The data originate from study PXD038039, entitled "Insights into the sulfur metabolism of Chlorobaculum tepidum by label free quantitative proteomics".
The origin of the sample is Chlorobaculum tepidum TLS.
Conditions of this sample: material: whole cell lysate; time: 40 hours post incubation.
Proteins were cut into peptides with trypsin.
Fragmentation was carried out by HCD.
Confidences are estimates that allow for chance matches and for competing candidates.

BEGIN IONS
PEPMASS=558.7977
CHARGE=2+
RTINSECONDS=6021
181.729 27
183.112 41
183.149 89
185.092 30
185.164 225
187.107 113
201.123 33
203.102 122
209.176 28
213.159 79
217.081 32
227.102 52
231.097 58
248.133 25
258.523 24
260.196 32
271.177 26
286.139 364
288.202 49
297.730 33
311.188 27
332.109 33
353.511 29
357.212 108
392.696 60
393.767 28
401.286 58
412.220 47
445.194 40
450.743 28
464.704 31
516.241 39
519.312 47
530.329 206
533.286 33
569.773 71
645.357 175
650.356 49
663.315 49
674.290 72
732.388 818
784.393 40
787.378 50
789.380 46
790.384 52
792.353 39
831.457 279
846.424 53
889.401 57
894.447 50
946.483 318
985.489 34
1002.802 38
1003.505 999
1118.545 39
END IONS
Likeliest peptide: IGDVSDELLR, confident
PTMs: none
Monoisotopic mass: 1115.5823 Da
Error: -1.3 ppm
Explained intensity: 62%
Bonds covered: 8 of 9
Observed mass: 1115.581 Da
Order not fixed by the main ion series: L9-R10
Annotation:
187.107,internal VS
271.177,y2-NH3
286.139,b3
288.202,y2
332.109,internal SDE
401.286,y3
445.194,internal SDEL
530.329,y4
645.357,y5
732.388,y6
831.457,y7
946.483,y8
985.489,y9-H2O
1003.505,y9